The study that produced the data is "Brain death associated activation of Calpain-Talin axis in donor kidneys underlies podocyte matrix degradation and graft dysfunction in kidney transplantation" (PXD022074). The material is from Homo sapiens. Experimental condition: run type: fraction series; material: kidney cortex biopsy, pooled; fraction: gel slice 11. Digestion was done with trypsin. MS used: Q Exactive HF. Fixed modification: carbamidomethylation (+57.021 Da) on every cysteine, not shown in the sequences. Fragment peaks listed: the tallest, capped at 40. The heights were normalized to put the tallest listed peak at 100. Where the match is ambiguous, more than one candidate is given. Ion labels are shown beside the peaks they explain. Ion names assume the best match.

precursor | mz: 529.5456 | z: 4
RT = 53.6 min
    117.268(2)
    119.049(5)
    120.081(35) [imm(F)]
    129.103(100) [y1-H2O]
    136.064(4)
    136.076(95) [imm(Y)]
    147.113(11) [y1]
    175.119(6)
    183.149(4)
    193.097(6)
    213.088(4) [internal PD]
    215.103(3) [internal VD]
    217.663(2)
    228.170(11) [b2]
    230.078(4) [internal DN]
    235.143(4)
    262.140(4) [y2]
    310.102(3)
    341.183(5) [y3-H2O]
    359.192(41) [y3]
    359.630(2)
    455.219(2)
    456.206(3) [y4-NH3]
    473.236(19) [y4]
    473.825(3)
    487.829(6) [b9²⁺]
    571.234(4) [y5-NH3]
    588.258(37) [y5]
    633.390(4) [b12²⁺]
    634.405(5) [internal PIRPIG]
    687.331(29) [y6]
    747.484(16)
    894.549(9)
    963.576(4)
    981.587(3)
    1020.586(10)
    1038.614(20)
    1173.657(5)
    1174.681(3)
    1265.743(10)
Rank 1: VKPIRPIGIFSGYVDNPDK, near certain
Monoisotopic mass: 2114.1524 Da; Matched intensity: 77%; Backbone bonds with an ion: 9 of 18; Neutral mass: 2114.153 Da; Residues whose order the peaks leave open: V1-K2, P3-I9, F10-G12